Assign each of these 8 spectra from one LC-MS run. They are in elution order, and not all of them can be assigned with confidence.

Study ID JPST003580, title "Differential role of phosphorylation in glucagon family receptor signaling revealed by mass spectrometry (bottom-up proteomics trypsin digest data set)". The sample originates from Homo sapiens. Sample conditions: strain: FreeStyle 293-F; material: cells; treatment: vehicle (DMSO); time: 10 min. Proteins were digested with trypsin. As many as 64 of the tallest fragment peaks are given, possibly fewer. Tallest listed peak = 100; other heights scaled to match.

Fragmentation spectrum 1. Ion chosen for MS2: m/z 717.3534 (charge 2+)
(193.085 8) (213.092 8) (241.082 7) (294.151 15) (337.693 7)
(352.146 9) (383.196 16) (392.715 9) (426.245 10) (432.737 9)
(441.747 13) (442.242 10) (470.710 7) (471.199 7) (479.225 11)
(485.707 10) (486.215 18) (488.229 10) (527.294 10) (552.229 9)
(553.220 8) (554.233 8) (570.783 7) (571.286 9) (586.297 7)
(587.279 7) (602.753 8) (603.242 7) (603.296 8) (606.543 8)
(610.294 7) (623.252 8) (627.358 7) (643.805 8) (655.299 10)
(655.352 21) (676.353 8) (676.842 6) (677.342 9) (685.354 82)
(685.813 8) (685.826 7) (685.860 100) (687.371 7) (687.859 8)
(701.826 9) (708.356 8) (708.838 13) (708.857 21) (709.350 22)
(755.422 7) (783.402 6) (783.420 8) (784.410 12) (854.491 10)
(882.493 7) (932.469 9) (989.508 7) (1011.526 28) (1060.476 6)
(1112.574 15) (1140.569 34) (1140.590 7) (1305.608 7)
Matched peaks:
- 294.15: y2
- 432.74: b7-H2O++
- 441.75: b7++
- 527.29: b4
- 552.23: y4
- 570.78: b9++
- 571.29: b9++ isotope
- 627.36: a5
- 655.35: b5
- 685.35: parent-CH4SO++
- 685.86: parent-CH4SO++ isotope
- 708.36: parent-H2O++
- 708.84: parent-NH3++
- 755.42: a6
- 783.40: b6
- 854.49: a7
- 882.49: b7
- 1011.53: b8
- 1112.57: a9
- 1140.57: b9
Top candidate: [Carbamidomethyl]-RALEQQVEEM[Oxidation]K
Chance of being right: 30%
Alternatives: RALE[Carbamidomethyl]QQVEEM[Oxidation]K (10%)
The peaks do not settle the modification site.

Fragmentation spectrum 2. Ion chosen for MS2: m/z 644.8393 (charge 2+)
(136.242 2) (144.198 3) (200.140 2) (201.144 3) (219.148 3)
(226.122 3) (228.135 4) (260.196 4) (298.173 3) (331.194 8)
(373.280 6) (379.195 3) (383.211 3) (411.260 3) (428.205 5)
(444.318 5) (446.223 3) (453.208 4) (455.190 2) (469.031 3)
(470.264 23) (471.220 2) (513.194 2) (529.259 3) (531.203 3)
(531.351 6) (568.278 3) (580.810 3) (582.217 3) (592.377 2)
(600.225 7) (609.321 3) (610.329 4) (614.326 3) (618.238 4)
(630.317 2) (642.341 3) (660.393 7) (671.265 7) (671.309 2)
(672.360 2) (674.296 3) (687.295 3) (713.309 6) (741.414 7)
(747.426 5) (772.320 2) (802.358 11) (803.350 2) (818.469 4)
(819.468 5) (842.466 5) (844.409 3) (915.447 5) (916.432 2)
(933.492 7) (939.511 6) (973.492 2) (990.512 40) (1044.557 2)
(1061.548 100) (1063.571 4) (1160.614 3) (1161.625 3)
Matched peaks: no assignments
Top candidate: unassigned

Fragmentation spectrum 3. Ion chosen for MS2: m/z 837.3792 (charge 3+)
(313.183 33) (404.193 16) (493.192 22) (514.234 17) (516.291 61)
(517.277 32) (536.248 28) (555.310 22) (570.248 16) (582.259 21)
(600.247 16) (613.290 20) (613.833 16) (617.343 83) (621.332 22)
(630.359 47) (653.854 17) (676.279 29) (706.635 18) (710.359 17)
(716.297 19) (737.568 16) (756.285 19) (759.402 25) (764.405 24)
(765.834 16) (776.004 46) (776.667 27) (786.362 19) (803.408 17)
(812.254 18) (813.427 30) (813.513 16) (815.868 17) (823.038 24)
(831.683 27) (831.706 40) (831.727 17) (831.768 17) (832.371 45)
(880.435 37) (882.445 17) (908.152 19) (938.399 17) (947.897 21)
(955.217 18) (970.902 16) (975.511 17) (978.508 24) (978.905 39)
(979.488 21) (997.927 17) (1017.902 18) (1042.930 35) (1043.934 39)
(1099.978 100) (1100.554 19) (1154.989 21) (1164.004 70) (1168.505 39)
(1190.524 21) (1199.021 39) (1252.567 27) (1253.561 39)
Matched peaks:
- 313.18: b3
- 404.19: y3
- 517.28: y4
- 555.31: b5
- 630.36: y5
- 759.40: y6
- 776.00: y19+++
- 831.71: parent-NH3+++
- 1042.93: y17++
- 1154.99: y19-NH3++
- 1190.52: y20-NH3++
- 1199.02: y20++
Top candidate: IAQLEEELEEEQGNTELINDR + a calcium ion in place of two protons (+37.947 Da) (site open)
Chance of being right: 40%
Alternatives: none found

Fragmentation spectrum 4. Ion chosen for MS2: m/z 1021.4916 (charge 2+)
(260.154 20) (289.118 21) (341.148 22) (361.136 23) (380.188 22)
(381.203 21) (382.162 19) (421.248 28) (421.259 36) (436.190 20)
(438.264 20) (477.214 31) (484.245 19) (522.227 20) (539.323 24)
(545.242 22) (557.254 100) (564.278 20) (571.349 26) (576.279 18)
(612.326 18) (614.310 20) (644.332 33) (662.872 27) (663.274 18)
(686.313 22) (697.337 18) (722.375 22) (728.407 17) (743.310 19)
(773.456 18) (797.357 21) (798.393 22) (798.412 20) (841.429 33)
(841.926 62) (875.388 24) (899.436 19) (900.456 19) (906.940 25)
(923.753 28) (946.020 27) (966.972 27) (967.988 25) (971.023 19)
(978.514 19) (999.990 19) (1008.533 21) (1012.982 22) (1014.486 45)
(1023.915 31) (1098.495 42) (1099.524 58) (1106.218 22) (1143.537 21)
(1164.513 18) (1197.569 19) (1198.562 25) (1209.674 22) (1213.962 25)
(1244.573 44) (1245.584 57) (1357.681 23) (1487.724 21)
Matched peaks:
- 361.14: b3
- 421.26: y3
- 557.25: b5
- 798.39: b7
- 841.43: y14++
- 841.93: y14++ isotope
- 899.44: b8
- 1012.98: parent-NH3++
- 1014.49: y8
- 1099.52: b10
- 1143.54: y9
- 1244.57: y10
- 1245.58: y10 isotope
- 1357.68: y11
Top candidate: [Carbamidomethyl]-SSEPVQLTEAETEYFVR
Chance of being right: 65%
Alternatives: none found

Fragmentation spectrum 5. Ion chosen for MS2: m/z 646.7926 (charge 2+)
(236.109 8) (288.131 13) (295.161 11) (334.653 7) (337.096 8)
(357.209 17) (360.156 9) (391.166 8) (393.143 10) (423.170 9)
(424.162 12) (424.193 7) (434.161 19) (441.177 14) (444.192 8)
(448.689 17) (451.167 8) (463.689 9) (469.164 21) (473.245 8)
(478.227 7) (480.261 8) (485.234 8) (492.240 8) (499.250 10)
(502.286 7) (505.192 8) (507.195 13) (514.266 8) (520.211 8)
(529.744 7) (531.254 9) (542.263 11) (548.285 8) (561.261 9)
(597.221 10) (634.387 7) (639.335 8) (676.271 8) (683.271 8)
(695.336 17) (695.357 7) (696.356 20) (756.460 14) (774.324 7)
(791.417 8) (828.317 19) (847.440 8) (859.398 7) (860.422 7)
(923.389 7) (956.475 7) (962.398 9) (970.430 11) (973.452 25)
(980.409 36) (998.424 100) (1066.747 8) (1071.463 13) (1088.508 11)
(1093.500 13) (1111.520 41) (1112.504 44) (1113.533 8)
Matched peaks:
- 295.16: y2
- 360.16: int(PFD)
- 441.18: a4
- 469.16: b4
- 828.32: b7
- 923.39: b8-H2O
- 970.43: a9
- 980.41: b9-H2O
- 998.42: b9
- 1093.50: b10-H2O
- 1111.52: b10
Top candidate: EDSHPFDLGLY
Chance of being right: 70%
Alternatives: none found

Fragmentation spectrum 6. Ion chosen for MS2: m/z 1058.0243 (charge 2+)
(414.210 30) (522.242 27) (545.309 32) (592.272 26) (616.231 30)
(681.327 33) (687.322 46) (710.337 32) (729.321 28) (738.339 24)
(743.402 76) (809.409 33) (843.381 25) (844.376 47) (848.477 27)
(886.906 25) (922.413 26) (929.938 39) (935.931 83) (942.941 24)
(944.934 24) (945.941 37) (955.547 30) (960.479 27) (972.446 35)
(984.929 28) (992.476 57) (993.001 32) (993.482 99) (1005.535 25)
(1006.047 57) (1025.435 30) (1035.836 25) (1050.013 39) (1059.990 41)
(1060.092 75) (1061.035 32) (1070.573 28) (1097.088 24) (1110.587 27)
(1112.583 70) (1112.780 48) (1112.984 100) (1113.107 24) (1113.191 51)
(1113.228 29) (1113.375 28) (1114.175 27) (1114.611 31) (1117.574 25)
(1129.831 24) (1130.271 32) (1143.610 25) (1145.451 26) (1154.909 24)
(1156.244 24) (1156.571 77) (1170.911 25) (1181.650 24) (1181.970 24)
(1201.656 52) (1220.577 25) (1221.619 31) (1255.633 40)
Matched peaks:
- 522.24: b9++
- 545.31: y4
- 681.33: b6
- 843.38: y7-NH3
- 844.38: b7
- 935.93: b16++
- 972.45: b8
- 992.48: b17++
- 1143.61: y10
- 1156.57: b10
- 1255.63: b11
Top candidate: VHTVEDYQAIVDAEWNIL
Chance of being right: 99%
Alternatives: none found
PTMs: none; Explained intensity: 20%; Protein match: T-complex protein 1 subunit eta (CCT7, Q99832); Specificity: one end was not made by the enzyme

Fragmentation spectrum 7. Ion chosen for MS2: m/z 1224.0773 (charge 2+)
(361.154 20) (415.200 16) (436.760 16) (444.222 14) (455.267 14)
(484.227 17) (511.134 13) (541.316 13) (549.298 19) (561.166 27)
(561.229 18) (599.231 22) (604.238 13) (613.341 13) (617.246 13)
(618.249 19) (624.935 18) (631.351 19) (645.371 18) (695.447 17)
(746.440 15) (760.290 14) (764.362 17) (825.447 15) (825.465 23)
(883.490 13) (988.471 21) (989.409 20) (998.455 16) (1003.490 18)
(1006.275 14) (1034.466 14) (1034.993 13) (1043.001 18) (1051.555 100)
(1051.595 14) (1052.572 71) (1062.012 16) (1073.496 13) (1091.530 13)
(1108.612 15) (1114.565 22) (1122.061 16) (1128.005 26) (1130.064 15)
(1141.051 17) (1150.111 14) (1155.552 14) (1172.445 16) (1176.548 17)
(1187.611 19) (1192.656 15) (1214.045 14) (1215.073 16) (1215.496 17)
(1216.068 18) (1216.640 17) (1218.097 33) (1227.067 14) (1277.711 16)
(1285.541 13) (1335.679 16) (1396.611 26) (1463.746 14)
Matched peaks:
- 645.37: y5-NH3
- 825.47: y6
- 1051.56: y8
- 1215.07: parent-H2O++
- 1277.71: y10
- 1396.61: b11
Top candidate: [Carbamidomethyl]-VFIM[Oxidation]DSC[Carbamidomethyl]DELIPEYLNFIR
Chance of being right: 35%
Alternatives: none found

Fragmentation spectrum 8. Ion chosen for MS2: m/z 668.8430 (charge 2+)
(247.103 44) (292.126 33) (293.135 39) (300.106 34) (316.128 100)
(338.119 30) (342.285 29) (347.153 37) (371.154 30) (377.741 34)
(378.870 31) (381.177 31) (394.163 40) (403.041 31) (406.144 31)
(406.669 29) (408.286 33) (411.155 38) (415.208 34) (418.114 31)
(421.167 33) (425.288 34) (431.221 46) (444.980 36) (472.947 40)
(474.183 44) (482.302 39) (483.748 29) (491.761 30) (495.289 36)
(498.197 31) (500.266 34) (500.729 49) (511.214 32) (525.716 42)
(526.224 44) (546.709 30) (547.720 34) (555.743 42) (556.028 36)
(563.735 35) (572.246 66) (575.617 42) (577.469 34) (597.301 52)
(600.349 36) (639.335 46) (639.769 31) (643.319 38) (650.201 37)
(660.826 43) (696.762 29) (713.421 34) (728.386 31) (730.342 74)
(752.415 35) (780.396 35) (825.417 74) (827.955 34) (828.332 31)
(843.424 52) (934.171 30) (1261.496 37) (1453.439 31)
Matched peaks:
- 316.13: b2
- 381.18: y3
- 730.34: b6
- 825.42: b7-H2O
- 843.42: b7
Top candidate: WEVLDSLLAQY
Chance of being right: 85%
Alternatives: none found
PTMs: none; Explained intensity: 13%; Protein match: Insulin-like growth factor 2 mRNA-binding protein 1 (IGF2BP1, Q9NZI8); Specificity: one end was not made by the enzyme